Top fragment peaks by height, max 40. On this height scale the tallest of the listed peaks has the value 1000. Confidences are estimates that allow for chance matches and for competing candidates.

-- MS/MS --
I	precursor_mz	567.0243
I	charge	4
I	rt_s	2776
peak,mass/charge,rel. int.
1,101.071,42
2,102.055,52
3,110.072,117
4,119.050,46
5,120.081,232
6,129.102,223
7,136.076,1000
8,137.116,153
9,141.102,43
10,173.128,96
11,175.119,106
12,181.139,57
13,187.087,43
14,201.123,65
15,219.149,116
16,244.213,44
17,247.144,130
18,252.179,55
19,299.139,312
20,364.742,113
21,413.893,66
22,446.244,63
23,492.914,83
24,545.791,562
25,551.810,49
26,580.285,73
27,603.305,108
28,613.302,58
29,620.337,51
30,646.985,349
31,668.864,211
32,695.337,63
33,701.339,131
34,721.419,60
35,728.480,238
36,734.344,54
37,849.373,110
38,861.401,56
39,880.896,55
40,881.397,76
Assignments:
102.06: immonium E
120.08: immonium F
136.08: immonium Y
173.13: internal TV-CO
175.12: y1
201.12: internal TV
219.15: internal VF-CO
247.14: internal VF
299.14: a2
492.91: y13³⁺
545.79: y10²⁺
580.29: y15³⁺
603.31: y11²⁺
613.30: y16³⁺
646.99: y17³⁺
701.34: y18³⁺
861.40: y15-NH3²⁺
Peptide candidates: {"YYTVFDRDN[Deamidated]NRVGFAEAAR": "very likely"}
Modifications: deamidation on N9 | Formula: C100H145N29O32 | Precursor error: +3.1 ppm | Share of listed intensity explained: 63% | Protein: Cathepsin D (CTSD, P07339) | Position in protein: 393-411 | Taxon: Homo sapiens

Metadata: Origin (species): Homo sapiens. Conditions of this sample: strain: MCF-7; material: cell lysate; method: SILAC, Q Exactive; silac pair: MCF-7 vs MCF-7 control. Proteolytic enzyme: trypsin. Fragmentation was done with HCD.